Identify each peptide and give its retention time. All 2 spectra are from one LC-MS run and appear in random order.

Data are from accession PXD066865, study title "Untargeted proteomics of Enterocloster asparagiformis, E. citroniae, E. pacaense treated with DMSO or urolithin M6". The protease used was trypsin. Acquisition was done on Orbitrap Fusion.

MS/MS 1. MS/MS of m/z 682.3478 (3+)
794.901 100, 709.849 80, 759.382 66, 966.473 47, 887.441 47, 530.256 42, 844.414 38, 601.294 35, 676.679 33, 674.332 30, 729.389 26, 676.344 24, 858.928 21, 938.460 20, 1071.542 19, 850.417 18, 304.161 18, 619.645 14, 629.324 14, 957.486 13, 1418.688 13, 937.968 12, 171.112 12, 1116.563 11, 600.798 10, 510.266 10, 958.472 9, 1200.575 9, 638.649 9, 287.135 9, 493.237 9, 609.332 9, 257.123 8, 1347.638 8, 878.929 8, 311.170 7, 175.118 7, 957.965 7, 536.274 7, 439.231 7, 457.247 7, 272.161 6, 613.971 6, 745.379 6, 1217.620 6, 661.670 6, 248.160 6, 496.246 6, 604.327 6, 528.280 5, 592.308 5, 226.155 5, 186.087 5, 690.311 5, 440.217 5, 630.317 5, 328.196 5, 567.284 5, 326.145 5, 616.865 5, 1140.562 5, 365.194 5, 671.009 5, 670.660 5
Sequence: LGTGQAVAFENIDKAPEER
Estimated probability: 0.99
Labelled peaks:
794.901 100 "y14++", 709.849 80 "y12++", 759.382 66 "y13++", 966.473 47 "y18++", 887.441 47 "y16++", 530.256 42 "y4", 844.414 38 "y7", 601.294 35 "y5", 676.679 33 "prec-NH3+++", 674.332 30 "y11++", 729.389 26 "y6", 676.344 24 "prec-H2O+++", 858.928 21 "y15++", 938.460 20 "?", 1071.542 19 "y9", 850.417 18 "y15-NH3++", 304.161 18 "y2", 619.645 14 "?", 629.324 14 "?", 957.486 13 "y8", 1418.688 13 "y12", 937.968 12 "y17++", 171.112 12 "b2", 1116.563 11 "?", 600.798 10 "y10++", 510.266 10 "b6-H2O", 958.472 9 "y18-NH3++ isotope", 1200.575 9 "y10", 638.649 9 "?", 287.135 9 "y2-NH3", 493.237 9 "?", 609.332 9 "b7-H2O", 257.123 8 "int. GQA", 1347.638 8 "y11", 878.929 8 "y16-NH3++", 311.170 7 "b4-H2O", 175.118 7 "y1", 957.965 7 "y18-NH3++", 536.274 7 "y9++", 439.231 7 "b5-H2O", 457.247 7 "?", 272.161 6 "b3", 613.971 6 "?", 745.379 6 "?", 1217.620 6 "?", 661.670 6 "?", 248.160 6 "?", 496.246 6 "?", 604.327 6 "?", 528.280 5 "b6", 592.308 5 "?", 226.155 5 "?", 186.087 5 "int. GQ", 690.311 5 "?", 440.217 5 "b5-NH3", 630.317 5 "?", 328.196 5 "?", 567.284 5 "?", 326.145 5 "?", 616.865 5 "?", 1140.562 5 "?", 365.194 5 "y6++", 671.009 5 "?", 670.660 5 "?"
Recorded at 83.5 min

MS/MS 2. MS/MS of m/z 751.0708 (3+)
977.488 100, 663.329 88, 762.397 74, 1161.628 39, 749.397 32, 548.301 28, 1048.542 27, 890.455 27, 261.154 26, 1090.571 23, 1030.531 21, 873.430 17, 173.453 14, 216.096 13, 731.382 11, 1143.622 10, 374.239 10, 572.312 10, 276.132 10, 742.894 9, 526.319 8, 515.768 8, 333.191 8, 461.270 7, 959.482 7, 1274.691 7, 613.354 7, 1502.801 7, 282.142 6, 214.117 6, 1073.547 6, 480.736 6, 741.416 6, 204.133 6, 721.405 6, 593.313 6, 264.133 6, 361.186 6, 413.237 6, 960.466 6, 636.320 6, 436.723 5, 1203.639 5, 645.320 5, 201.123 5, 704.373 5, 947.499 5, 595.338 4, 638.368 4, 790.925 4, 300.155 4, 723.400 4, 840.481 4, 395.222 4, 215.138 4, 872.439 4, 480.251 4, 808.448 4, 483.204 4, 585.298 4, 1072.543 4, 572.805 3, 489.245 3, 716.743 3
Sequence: GVGFFQIPTTLLSQVDSSIGGK
Estimated probability: 0.99
Labelled peaks:
977.488 100 "y10", 663.329 88 "y7", 762.397 74 "y8", 1161.628 39 "b11", 749.397 32 "b7", 548.301 28 "y6", 1048.542 27 "b10", 890.455 27 "y9", 261.154 26 "y3", 1090.571 23 "y11", 1030.531 21 "b10-H2O", 873.430 17 "y9-NH3", 173.453 14 "?", 216.096 13 "int. SQ", 731.382 11 "b7-H2O", 1143.622 10 "b11-H2O", 374.239 10 "y4", 572.312 10 "?", 276.132 10 "int. FQ", 742.894 9 "y15-H2O++", 526.319 8 "int. PTTLL", 515.768 8 "?", 333.191 8 "a4", 461.270 7 "y5", 959.482 7 "y10-H2O", 1274.691 7 "?", 613.354 7 "int. PTTLLS", 1502.801 7 "y15", 282.142 6 "int. PTT-H2O", 214.117 6 "b3", 1073.547 6 "y11-NH3", 480.736 6 "y10-NH3++", 741.416 6 "?", 204.133 6 "y2", 721.405 6 "a7", 593.313 6 "?", 264.133 6 "?", 361.186 6 "b4", 413.237 6 "int. IPTT", 960.466 6 "y10-NH3", 636.320 6 "b6", 436.723 5 "y9-H2O++", 1203.639 5 "?", 645.320 5 "y7-H2O", 201.123 5 "int. LS", 704.373 5 "?", 947.499 5 "b9", 595.338 4 "?", 638.368 4 "?", 790.925 4 "?", 300.155 4 "int. PTT", 723.400 4 "?", 840.481 4 "?", 395.222 4 "?", 215.138 4 "int. TL", 872.439 4 "y9-H2O", 480.251 4 "?", 808.448 4 "y16++", 483.204 4 "?", 585.298 4 "?", 1072.543 4 "?", 572.805 3 "?", 489.245 3 "y10++", 716.743 3 "?"
Recorded at 162.3 min